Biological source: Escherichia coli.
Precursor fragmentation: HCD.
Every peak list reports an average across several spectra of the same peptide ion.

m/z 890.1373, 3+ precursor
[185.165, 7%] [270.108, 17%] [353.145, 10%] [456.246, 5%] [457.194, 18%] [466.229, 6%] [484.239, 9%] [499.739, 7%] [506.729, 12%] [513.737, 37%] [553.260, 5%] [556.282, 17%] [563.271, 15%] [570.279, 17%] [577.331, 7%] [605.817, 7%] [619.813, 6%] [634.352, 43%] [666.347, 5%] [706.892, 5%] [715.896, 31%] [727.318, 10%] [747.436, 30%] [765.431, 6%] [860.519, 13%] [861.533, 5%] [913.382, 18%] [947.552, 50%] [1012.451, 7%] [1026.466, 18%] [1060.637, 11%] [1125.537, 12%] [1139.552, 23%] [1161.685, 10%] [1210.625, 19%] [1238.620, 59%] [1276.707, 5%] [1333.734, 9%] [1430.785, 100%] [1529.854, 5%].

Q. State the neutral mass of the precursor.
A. With 1.00728 as the proton mass, (m/z − 1.00728) × 3 = 2667.390 Da.

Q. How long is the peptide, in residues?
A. The peptide has 25 residues.

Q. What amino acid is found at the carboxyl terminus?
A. Arginine (R).

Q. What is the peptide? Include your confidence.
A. C[+39.9949]RKPSDADILVPGDTISLIGTTSLR (99%)

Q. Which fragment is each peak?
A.
* 270.108 = internal PGD
* 457.194 = b8(2+)
* 484.239 = internal PGDTI
* 513.737 = b9(2+)
* 570.279 = b10(2+)
* 577.331 = y5
* 619.813 = b11(2+)
* 634.352 = y6
* 706.892 = y14-H2O(2+)
* 715.896 = y14(2+)
* 727.318 = b6
* 747.436 = y7
* 765.431 = y15(2+)
* 860.519 = y8
* 861.533 = y8 13C
* 913.382 = b8
* 947.552 = y9
* 1026.466 = b9
* 1060.637 = y10
* 1139.552 = b10
* 1161.685 = y11
* 1210.625 = a11
* 1238.620 = b11
* 1276.707 = y12
* 1333.734 = y13
* 1430.785 = y14
* 1529.854 = y15

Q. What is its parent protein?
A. Anaerobic glycerol-3-phosphate dehydrogenase subunit A (glpA, P0A9C0), residues 248 to 272.

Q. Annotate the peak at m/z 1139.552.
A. Ion: b10. m/z: 1139.552. Corresponds to the first 10 residues (CRKPSDADIL), charge 1+.

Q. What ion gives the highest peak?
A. Peak at m/z 1430.785, assigned y14: the last 14 residues (PGDTISLIGTTSLR), charge 1+.

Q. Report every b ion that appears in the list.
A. b6, b8, b9, b10 and b11.